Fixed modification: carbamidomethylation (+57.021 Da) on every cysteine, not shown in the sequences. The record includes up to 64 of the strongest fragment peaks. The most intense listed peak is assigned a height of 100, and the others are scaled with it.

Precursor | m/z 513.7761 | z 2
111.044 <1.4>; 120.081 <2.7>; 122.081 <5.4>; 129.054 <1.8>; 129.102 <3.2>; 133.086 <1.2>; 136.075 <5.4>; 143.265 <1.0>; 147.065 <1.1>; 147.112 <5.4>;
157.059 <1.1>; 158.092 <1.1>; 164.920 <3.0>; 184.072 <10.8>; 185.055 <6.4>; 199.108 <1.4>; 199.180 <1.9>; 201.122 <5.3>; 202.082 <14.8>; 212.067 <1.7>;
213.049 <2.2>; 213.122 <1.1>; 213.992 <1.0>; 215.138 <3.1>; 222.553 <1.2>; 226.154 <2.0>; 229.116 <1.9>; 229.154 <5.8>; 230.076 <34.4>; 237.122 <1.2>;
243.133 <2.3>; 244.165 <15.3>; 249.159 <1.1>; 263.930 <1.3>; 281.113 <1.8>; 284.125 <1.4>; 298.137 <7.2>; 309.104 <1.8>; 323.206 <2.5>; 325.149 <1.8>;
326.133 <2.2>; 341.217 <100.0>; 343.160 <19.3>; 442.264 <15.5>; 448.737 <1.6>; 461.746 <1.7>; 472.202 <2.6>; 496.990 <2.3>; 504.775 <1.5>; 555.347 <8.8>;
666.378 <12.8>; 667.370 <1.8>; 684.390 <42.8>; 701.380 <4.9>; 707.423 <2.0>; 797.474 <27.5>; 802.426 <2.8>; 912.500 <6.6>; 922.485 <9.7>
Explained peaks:
y1-H2O+	129.102
y1+	147.112
internal TP	199.108
internal DI-CO	201.122
a2+	202.082
b2-H2O+	212.067
b2-NH3+	213.049
y4-NH3++	213.122
internal LT	215.138
y2-H2O+	226.154
internal DI	229.116
b2+	230.076
internal IE	243.133
y2+	244.165
y3-H2O+	323.206
b3-H2O+	325.149
b3-NH3+	326.133
y3+	341.217
b3+	343.160
y4+	442.264
b4+	472.202
y5+	555.347
y6-H2O+	666.378
y6+	684.390
y7+	797.474
y8+	912.500
Proposed peptide: NDIELTPPK - 99%
PTMs: none | Molecular formula: C45H75N11O16 | Error: -1.6 ppm | Matched intensity: 78% | Cleavages seen: 8 of 8 | Protein match: Lethal(3)malignant brain tumor-like protein 2 (L3MBTL2, Q969R5) | Residues: 493-501 | Organism: Homo sapiens | Measured neutral mass: 1025.538 Da | Residues the ladder does not order: none

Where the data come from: The specimen is from Homo sapiens. Enzymatic digestion was performed using trypsin. How were the ions fragmented? By HCD.